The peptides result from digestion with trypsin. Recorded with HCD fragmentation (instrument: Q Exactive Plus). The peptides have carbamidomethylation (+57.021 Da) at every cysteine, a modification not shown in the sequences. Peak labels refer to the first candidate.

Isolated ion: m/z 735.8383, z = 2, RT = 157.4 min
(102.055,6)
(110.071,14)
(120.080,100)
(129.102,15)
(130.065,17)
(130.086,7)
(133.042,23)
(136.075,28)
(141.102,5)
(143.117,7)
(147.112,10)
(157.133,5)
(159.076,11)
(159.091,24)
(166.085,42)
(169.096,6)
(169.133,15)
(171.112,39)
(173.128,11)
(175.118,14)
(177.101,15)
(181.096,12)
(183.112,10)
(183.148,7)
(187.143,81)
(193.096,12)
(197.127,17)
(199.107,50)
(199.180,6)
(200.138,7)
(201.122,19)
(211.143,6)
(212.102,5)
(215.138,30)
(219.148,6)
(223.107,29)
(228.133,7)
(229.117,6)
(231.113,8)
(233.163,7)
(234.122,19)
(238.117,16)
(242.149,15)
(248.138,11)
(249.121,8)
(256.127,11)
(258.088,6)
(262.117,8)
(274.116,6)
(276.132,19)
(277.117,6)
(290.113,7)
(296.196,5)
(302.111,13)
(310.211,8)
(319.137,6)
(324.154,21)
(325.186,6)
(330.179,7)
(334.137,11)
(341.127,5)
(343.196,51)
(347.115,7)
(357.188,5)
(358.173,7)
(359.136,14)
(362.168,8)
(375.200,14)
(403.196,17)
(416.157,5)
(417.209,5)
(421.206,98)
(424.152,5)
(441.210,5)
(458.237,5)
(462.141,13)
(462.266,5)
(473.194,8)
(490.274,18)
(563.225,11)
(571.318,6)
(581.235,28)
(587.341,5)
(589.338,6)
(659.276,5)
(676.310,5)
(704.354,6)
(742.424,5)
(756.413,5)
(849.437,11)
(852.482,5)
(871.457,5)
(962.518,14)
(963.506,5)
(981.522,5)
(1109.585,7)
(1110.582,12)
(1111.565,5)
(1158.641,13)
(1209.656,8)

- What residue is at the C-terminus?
  Phenylalanine, F.

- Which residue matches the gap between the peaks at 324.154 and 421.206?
  A gap of 97.052 fits proline (P), residue mass 97.053.

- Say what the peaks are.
  120.080: imm(F), 133.042: imm(C(cam)), 159.076: int(TG), 159.091: imm(W), 166.085: y1, 171.112: int(PT-CO), 181.096: int(PT-H2O), 187.143: a2, 197.127: b2-H2O, 199.107: int(PT), 215.138: b2, 223.107: y2, 238.117: int(PTG-H2O), 242.149: int(IQ), 248.138: int(QF-CO), 256.127: int(PTG), 258.088: int(CP), 274.116: int(DW-CO), 276.132: int(QF), 302.111: int(DW), 324.154: y3, 325.186: b3-H2O, 341.127: int(CPT-H2O), 343.196: b3, 347.115: int(WC), 359.136: int(CPT), 362.168: int(FVD), 375.200: int(QFV), 403.196: y4-H2O, 416.157: int(CPTG), 421.206: y4, 462.141: int(DWC), 563.225: y5-H2O, 571.318: b5-H2O, 581.235: y5, 704.354: b6

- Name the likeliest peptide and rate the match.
  1) TIQFVDWCPTGF (99%)

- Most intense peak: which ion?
  The peak at m/z 120.080 is assigned to imm(F), which represents the immonium ion of phenylalanine.

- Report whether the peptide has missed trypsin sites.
  Missed sites: 0.

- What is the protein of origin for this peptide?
  Tubulin alpha-1A chain (Tuba1a, P68369), residues 340 to 351 (shared; other genes: 4).